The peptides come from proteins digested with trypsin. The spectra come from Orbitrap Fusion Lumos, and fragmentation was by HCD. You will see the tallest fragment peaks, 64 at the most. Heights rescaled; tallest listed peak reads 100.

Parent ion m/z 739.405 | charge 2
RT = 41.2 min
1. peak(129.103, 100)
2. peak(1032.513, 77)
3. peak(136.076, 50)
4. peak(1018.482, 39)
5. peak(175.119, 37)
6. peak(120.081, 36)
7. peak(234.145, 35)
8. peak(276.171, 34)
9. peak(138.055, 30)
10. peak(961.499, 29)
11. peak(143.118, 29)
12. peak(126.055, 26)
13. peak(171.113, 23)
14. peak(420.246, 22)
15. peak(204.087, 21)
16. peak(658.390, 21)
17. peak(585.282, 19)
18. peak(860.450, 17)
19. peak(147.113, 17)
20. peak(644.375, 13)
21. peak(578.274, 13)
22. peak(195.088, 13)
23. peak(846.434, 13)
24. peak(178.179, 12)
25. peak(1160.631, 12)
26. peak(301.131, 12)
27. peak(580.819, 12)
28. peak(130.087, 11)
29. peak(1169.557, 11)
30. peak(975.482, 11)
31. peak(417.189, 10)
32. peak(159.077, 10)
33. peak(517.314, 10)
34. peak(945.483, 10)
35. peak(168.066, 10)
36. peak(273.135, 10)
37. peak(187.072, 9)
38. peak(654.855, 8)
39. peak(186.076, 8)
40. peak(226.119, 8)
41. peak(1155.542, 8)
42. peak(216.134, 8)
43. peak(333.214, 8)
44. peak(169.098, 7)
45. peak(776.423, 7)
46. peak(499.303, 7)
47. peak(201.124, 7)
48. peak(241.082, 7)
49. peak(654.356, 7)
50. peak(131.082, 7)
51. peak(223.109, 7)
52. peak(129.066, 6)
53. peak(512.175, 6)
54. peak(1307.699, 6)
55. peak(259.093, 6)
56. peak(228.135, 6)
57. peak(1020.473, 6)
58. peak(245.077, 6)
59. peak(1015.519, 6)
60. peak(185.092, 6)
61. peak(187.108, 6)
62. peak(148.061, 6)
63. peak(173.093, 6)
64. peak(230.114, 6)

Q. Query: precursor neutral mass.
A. Evaluating 2 × (m/z − 1.00728) gives 1476.795 Da.

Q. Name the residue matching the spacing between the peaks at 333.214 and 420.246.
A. The difference is 87.032, which corresponds to serine (S), residue mass 87.032.

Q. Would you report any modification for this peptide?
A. Nope.

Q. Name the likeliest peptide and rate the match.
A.
  AVFKAGQENISVSK 99%

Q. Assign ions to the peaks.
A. 120.081 F immonium | 129.103 y1-H2O | 130.087 y1-NH3 | 143.118 a2 | 147.113 y1 | 171.113 b2 | 216.134 y2-H2O | 234.145 y2 | 333.214 y3 | 420.246 y4 | 499.303 b5-H2O | 517.314 b5 | 580.819 y11^2+ | 654.356 y12^2+ | 654.855 y12^2+ isotope | 776.423 y7 | 945.483 b9 | 961.499 y9 | 1160.631 y11 | 1307.699 y12

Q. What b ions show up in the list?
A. b2, b5 and b9.

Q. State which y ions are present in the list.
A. y1, y2, y3, y4, y7, y9, y11 and y12.

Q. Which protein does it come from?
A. Sodium/potassium-transporting ATPase subunit alpha-2 (ATP1A2, P50993, Homo sapiens), residues 429 to 442; the same sequence is also encoded elsewhere (other genes: 2).